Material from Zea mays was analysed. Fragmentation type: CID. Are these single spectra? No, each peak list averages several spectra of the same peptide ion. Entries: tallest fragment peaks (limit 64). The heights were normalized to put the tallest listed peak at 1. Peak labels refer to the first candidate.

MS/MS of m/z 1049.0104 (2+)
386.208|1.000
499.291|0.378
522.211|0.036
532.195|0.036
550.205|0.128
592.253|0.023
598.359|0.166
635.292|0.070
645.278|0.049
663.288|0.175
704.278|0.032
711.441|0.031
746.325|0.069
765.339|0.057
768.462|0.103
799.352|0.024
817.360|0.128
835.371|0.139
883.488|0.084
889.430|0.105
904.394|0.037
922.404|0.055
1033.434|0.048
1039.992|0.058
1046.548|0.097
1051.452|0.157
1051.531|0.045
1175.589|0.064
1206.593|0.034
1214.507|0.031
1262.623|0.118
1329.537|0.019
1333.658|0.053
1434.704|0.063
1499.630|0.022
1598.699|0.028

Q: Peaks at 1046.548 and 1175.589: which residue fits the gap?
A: With a residue mass of 129.043, glutamate (E) matches the gap of 129.041.

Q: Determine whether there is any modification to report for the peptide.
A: No reportable modification.

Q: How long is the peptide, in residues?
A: Residues: 20.

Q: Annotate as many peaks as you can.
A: 386.208 y4; 499.291 y5; 598.359 y6; 711.441 y7; 768.462 y8; 883.488 y9; 1046.548 y10; 1175.589 y11; 1262.623 y12; 1333.658 y13; 1434.704 y14; 550.205 b5; 663.288 b6; 835.371 b8; 922.404 b9; 1051.452 b10; 1214.507 b11; 1329.537 b12; 1499.630 b14; 1598.699 b15; 532.195 b5-H2O; 645.278 b6-H2O; 746.325 b7-H2O; 817.360 b8-H2O; 904.394 b9-H2O; 1033.434 b10-H2O; 522.211 a5; 635.292 a6; 1039.992 prec-H2O++

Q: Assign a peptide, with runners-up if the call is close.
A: ASFDEITASEYDGLVIPGGR
Confidence: confident, 99%

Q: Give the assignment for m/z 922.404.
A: Peak at m/z 922.404, assigned b9: the first 9 residues (ASFDEITAS), charge 1+.

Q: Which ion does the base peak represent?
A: m/z 386.208: y4, the last 4 residues (PGGR), charge 1+.

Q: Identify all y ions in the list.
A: y4, y5, y6, y7, y8, y9, y10, y11, y12, y13 and y14.